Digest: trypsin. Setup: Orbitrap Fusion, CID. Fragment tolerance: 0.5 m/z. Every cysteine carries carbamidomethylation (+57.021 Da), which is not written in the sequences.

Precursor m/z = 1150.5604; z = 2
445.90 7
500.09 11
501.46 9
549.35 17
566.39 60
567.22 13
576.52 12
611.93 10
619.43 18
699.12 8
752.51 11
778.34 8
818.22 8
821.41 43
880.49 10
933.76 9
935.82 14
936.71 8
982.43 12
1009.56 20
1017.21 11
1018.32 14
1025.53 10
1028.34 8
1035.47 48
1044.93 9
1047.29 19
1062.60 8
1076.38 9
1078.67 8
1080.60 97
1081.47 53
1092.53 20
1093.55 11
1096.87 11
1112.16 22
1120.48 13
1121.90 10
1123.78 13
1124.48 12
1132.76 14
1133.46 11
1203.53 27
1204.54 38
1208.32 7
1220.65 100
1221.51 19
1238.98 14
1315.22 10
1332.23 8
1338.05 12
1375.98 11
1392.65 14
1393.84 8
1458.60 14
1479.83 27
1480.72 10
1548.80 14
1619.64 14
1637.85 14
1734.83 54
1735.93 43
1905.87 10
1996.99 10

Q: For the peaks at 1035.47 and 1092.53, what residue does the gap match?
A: A residue mass of 57.02, that of glycine (G), matches the observed gap of 57.06.

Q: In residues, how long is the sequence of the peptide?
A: Its length is 21 residues.

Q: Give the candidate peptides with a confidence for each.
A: FASTREESGDQGVALADYVER
Probability: 0.99

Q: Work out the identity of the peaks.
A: 1220.65 -> y11; 1080.60 -> b10; 566.39 -> y4; 1734.83 -> b17; 1081.47 -> b10 isotope; 1035.47 -> y9; 821.41 -> b7; 1735.93 -> b17 isotope; 1479.83 -> y14; 1092.53 -> y10; 1221.51 -> y11 isotope; 549.35 -> y4-NH3; 1548.80 -> b15; 1392.65 -> y13; 1619.64 -> b16; 567.22 -> y4 isotope; 1093.55 -> y10 isotope; 752.51 -> y6; 880.49 -> a8; 1480.72 -> y14 isotope; 1996.99 -> b19; 1393.84 -> y13 isotope; 1062.60 -> b10-H2O; 1208.32 -> b11

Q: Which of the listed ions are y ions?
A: y4, y6, y9, y10, y11, y13 and y14.

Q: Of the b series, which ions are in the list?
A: b7, b10, b11, b15, b16, b17 and b19.

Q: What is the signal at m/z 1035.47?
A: m/z 1035.47 is identified as y9, representing the last 9 residues (VALADYVER), charge 1+.

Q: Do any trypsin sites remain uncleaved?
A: 1, located after R5.